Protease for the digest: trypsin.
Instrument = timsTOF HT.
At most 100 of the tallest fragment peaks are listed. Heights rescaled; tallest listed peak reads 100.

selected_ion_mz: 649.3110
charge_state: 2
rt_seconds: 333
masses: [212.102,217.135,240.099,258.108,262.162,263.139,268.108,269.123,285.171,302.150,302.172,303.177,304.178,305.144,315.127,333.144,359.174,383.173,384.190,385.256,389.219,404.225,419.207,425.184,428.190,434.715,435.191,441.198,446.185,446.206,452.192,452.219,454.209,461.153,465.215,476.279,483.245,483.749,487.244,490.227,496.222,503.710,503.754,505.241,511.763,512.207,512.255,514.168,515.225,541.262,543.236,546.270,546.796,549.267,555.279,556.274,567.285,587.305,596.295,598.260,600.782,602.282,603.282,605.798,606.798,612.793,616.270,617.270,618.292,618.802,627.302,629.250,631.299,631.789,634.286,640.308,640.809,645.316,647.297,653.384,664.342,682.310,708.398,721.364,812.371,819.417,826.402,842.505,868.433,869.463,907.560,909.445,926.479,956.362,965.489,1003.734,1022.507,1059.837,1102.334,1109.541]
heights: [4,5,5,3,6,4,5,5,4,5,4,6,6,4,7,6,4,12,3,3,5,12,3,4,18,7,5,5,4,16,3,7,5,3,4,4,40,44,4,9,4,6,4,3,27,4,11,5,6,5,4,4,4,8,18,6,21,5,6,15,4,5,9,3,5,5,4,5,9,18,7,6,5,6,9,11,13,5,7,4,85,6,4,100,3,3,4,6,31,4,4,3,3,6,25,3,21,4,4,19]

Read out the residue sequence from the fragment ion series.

Precursor: m/z 649.3110; charge: 2+; neutral mass: 1296.607 Da.

The y ladder begins at 19.018 (water plus a proton) and is read from the C-terminus:
y2 303.177: +284.159 = a gap that may be Q + R (this step gives no order)
y3 404.225: +101.048 = T
y4 567.285: +163.060 = Y
y5 664.342: +97.057 = P
y6 721.364: +57.022 = G
y7 868.433: +147.069 = F
y8 965.489: +97.056 = P
y9 1022.507: +57.018 = G
y10 1109.541: +87.034 = S
Last y ion to MH+: 188.07 = a gap that may be G + M, or S + T (this step gives no order)

b ions in order from the N-terminus, measured from a proton (1.007):
b ion 333.144: +332.137 = a stretch that the mass alone does not identify
b ion 634.286: +301.142 = a stretch that the mass alone does not identify

What the steps support is (188.07 Da)SGPFGPYT(284.159 Da); they leave the rest open.

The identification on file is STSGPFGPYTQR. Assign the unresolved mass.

ST accounts for the 188.07 gap (calc. 188.080).
QR accounts for the 284.159 gap (calc. 284.160).
Whole peptide: calculated 1296.610 Da, measured 1296.607.

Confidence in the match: very strong
Ions assigned: 721.364 (y6+), 664.342 (y5+), 483.749 (y8++ 13C), 483.245 (y8++), 868.433 (y7+), 511.763 (y9++), 965.489 (y8+), 567.285 (y4+), 1022.507 (y9+), 1109.541 (y10+), 555.279 (y10++), 640.809 (prec-NH3++), 404.225 (y3+), 640.308 (prec-H2O++), 490.227 (int PYTQ), 634.286 (b7+), 315.127 (b4-H2O+), 434.715 (y7++), 333.144 (b4+), 303.177 (y2+), 302.150 (int GPF), 616.270 (b7-H2O+), 465.215 (int FGPY), 359.174 (int GPFG), 546.270 (y10-H2O++), 305.144 (a4+), 258.108 (b3-H2O+), 605.798 (y11++)